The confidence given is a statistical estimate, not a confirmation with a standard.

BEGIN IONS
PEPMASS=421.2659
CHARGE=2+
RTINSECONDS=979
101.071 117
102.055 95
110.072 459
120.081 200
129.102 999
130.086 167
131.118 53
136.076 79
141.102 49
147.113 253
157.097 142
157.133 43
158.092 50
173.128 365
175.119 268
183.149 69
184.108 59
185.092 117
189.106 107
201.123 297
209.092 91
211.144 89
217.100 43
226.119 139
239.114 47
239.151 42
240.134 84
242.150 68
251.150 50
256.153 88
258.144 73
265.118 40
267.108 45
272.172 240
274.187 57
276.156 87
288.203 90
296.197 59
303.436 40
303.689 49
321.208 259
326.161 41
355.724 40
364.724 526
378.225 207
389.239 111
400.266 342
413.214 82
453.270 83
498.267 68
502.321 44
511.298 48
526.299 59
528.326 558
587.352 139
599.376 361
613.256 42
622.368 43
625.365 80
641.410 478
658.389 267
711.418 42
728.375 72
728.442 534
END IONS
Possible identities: {"LSLQKPR": "near certain"}
Theoretical neutral mass: 840.5181 Da | Explained intensity: 43% | Neutral mass: 840.517 Da
Identified fragments:
- imm(Q), 101.071
- y1-NH3, 158.092
- a2, 173.128
- y1, 175.119
- b2, 201.123
- int LQ, 242.150
- y4-NH3^2, 256.153
- y2, 272.172
- b3-H2O, 296.197
- y5^2, 321.208
- y6^2, 364.724
- y3, 400.266
- y4-NH3, 511.298
- y4, 528.326
- y5, 641.410
- y6-NH3, 711.418
- y6, 728.442

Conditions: The study covers Homo sapiens and Mycobacterium tuberculosis H37Rv. Sample details: material: exhaled breath condensate; extract: total protein, trypsin digest. Peptides were generated by digestion with trypsin. Run on Q Exactive HF-X.